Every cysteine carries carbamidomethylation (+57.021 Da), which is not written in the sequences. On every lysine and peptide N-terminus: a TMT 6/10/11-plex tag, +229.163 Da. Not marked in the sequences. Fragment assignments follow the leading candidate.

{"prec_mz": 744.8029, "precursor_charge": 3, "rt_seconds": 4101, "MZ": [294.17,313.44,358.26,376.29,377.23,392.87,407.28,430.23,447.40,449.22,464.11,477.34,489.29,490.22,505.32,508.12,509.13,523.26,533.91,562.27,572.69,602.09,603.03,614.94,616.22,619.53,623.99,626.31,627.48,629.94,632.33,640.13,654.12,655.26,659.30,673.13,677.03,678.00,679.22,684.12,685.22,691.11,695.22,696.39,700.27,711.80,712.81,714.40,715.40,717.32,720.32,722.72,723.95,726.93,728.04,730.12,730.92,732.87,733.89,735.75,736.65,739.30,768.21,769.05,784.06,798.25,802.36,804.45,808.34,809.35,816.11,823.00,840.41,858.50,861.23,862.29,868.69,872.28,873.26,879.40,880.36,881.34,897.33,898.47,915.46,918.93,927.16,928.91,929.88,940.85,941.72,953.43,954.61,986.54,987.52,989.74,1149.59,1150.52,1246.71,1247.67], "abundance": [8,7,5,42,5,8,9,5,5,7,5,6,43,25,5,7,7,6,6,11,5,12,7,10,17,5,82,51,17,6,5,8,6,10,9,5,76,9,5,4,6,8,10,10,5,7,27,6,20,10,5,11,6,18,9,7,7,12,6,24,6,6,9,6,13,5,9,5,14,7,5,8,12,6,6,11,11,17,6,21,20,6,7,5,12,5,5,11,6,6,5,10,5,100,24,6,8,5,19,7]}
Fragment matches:
mz,ion
376.29,y1 +K
489.29,y2 +L
626.31,y3 +H
840.41,y5 +TL
953.43,y6 +L
1149.59,y8 +PV
1246.71,y9 +P
623.99,y9++
659.30,y10++ +A
816.11,y13++ +ISL
715.40,b4
802.36,b5 +S
915.46,b6 +L
986.54,b7 +A
614.94,y9-H2O++
872.28,b14++ or y14++
928.91,b15++ or y15-H2O++
377.23,y1 isotope
627.48,y3 isotope
954.61,y6 isotope
987.52,b7 isotope
1150.52,y8 isotope
1247.67,y9 isotope
Interpretation: QMLISLAPPVLTLHLK (99%)
Chemical formula: C99[13C]8H184N22[15N]2O24S | Error: +1.1 ppm | Backbone bonds with an ion: 11 of 15 | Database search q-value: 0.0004 | Order not shown by the fragments: Q1-L3, P9-V10, T12-L13

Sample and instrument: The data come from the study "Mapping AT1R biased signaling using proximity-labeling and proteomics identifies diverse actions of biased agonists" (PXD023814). The sample comes from Homo sapiens. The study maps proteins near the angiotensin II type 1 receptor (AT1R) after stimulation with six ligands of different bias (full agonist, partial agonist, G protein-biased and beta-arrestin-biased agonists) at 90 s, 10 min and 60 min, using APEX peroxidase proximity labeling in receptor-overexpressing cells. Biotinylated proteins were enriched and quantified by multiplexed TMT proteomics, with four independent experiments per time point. The sample: material: cells (streptavidin-enriched proximity-labeled proteins); genotype: doxycycline-inducible AT1R-APEX overexpression; extract: biotin-streptavidin enrichment; method: TMT multiplexed labeling, Orbitrap. Digest: trypsin. MS2 fragmentation method: CID. Fragment tolerance: 0.5 m/z.